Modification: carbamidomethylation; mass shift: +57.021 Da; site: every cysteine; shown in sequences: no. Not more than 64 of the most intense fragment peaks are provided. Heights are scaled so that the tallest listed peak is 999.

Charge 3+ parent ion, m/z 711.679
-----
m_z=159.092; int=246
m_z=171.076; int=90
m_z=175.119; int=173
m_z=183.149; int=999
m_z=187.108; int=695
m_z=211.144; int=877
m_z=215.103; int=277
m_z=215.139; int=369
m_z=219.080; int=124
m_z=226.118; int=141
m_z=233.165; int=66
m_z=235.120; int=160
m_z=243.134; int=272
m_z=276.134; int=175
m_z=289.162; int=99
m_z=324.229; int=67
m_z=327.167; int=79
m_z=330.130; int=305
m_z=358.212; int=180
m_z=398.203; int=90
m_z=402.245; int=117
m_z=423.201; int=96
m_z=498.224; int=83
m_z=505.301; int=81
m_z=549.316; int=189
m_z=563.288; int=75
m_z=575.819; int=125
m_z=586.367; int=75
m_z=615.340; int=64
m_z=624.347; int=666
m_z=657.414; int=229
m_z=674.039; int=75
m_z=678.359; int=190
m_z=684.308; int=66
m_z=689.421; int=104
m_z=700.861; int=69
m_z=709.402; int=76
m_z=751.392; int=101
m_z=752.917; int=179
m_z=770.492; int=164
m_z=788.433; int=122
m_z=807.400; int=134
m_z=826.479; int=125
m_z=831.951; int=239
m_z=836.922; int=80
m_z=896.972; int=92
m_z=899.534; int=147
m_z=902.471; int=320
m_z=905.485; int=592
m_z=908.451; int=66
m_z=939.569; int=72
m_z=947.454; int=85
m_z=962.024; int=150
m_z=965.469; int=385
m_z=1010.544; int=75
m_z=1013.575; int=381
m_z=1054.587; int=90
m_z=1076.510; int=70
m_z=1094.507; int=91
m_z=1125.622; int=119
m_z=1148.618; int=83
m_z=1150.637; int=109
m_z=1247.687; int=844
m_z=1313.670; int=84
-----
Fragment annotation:
y1	175.119
y2	289.162
y3	402.245
y4	549.316
y5	678.359
y6	807.400
y7	908.451
y8	965.469
y9	1094.507
b2	243.134
y8-H2O	947.454
y9-H2O	1076.510
a2	215.139
imm. W	159.092
Peptide: EILPQTGNWEGTEEFLNR (99%)
Modified residues: none
Molecular formula: C94H141N25O32
Theoretical neutral mass: 2132.0174 Da
Matched intensity: 19%
Backbone bonds with an ion: 10 of 17
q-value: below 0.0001
Taxon: Caenorhabditis elegans
Observed mass: 2132.015 Da
Likely interfering peptide: IPIFSASGLPHNEIAAQIVR (3+, m/z 711.73): b2 211.144, b3 324.229, y5 586.367, y7 770.492, y8 899.534, y9 1013.575, y10 1150.637, y11 1247.687

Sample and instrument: The origin of the sample is Caenorhabditis elegans. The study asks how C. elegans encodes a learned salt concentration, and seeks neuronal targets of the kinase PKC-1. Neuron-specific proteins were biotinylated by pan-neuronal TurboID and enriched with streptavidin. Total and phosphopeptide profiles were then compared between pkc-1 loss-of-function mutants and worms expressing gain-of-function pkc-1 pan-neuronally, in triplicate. Young adult worms sonicated in PTS buffer; biotinylated proteins enriched on streptavidin agarose; reduced, alkylated, trypsin digested, detergent removed, C18 desalted. Experimental condition: material: whole animals, neuronal proteins labelled by TurboID; genotype: pan-neuronal pkc-1(A160E) gain of function; pan-neuronal TurboID; time: young adult; extract: streptavidin-enriched proteins, total peptides. Digestion was done with trypsin. These are HCD spectra acquired on Q Exactive HF.